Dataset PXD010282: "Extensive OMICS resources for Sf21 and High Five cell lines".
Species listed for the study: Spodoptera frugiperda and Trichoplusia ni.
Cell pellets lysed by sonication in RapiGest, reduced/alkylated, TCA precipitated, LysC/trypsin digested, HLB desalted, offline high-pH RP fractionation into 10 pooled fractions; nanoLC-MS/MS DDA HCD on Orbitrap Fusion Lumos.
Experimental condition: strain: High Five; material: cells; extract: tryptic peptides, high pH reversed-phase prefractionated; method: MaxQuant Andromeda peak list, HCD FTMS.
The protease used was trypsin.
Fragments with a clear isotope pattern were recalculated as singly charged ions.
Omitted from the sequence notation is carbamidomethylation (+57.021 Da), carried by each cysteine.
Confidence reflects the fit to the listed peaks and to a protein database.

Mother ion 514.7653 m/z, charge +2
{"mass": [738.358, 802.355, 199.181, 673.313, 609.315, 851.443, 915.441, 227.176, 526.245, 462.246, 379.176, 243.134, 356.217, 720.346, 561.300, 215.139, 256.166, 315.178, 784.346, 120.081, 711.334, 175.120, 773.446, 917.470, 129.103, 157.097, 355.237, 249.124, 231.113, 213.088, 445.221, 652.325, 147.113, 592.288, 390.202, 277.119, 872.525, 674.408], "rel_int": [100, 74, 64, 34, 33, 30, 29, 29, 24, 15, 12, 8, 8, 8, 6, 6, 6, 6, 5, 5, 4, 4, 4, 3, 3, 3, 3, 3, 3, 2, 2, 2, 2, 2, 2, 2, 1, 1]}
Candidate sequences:
1. ILEFFGM(+15.99)R | 99%
Modifications: oxidation on M7; Molecular formula: C48H73N11O12S; Monoisotopic mass: 1027.5161 Da; Mass error: -0.0 ppm; Cleavages seen: 6 of 7; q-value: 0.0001; Protein's organism: Trichoplusia ni
Fragment ions: immonium F (120.081), y1 (175.120), a2 (199.181), internal LE-CO (215.139), b2 (227.176), internal LE (243.134), internal EF-CO (249.124), internal EF (277.119), y3-CH4SO (315.178), b3 (356.217), y3 (379.176), internal LEF (390.202), y4-CH4SO (462.246), y4 (526.245), y5-CH4SO (609.315), y5 (673.313), y6-CH4SO (738.358), y6-H2O (784.346), y6 (802.355), y7-CH4SO (851.443), y7 (915.441)